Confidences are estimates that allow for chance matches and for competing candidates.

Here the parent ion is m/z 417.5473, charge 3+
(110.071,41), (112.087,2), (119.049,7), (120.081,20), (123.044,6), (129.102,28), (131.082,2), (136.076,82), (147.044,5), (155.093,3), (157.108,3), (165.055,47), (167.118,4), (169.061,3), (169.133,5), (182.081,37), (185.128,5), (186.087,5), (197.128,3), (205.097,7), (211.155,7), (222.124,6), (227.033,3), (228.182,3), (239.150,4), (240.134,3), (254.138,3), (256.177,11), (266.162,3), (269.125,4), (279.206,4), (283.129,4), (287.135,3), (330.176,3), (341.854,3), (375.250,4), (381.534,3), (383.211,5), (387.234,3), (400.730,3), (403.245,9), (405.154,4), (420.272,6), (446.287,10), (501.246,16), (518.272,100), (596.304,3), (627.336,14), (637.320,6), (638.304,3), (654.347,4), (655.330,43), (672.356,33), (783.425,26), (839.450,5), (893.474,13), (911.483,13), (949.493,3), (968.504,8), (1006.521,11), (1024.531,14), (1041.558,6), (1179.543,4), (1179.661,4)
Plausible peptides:
#1 RVFDHKQGTY 0.99
Modified residues: none
Elemental formula: C56H83N17O16
Precursor mass error: -0.2 ppm
Backbone bonds with an ion: 8 of 9
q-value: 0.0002
Neutral mass: 1249.620 Da
Order not fixed by the main ion series: R1-V2
Assignments:
(110.071,41) <imm H>, (112.087,2) <imm R-NH3>, (119.049,7) <?>, (120.081,20) <b2-NH3^2>, (123.044,6) <?>, (129.102,28) <?>, (131.082,2) <?>, (136.076,82) <imm Y>, (147.044,5) <?>, (155.093,3) <?>, (157.108,3) <?>, (165.055,47) <?>, (167.118,4) <?>, (169.061,3) <?>, (169.133,5) <?>, (182.081,37) <y1>, (185.128,5) <?>, (186.087,5) <QG internal>, (197.128,3) <?>, (205.097,7) <?>, (211.155,7) <?>, (222.124,6) <?>, (227.033,3) <?>, (228.182,3) <a2>, (239.150,4) <b2-NH3>, (240.134,3) <?>, (254.138,3) <?>, (256.177,11) <b2>, (266.162,3) <HK internal>, (269.125,4) <QGT-H2O internal>, (279.206,4) <?>, (283.129,4) <y2>, (287.135,3) <QGT internal>, (330.176,3) <?>, (341.854,3) <?>, (375.250,4) <a3>, (381.534,3) <?>, (383.211,5) <b6-H2O^2>, (387.234,3) <?>, (400.730,3) <?>, (403.245,9) <b3>, (405.154,4) <?>, (420.272,6) <?>, (446.287,10) <?>, (501.246,16) <b4-NH3>, (518.272,100) <b4>, (596.304,3) <y5>, (627.336,14) <a5>, (637.320,6) <b5-H2O>, (638.304,3) <b5-NH3>, (654.347,4) <?>, (655.330,43) <b5>, (672.356,33) <?>, (783.425,26) <b6>, (839.450,5) <?>, (893.474,13) <b7-H2O>, (911.483,13) <b7>, (949.493,3) <?>, (968.504,8) <b8>, (1006.521,11) <?>, (1024.531,14) <?>, (1041.558,6) <?>, (1179.543,4) <?>, (1179.661,4) <?>

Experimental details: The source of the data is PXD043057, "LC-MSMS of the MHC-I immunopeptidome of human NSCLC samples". This sample is of Homo sapiens origin. The sample: material: lung tumor tissue; clinical group: non-small cell lung carcinoma; extract: MHC class I immunoprecipitation (W6/32), eluted peptides. The peptides under study were measured in the absence of a protease digestion step. Measured on orbitrap.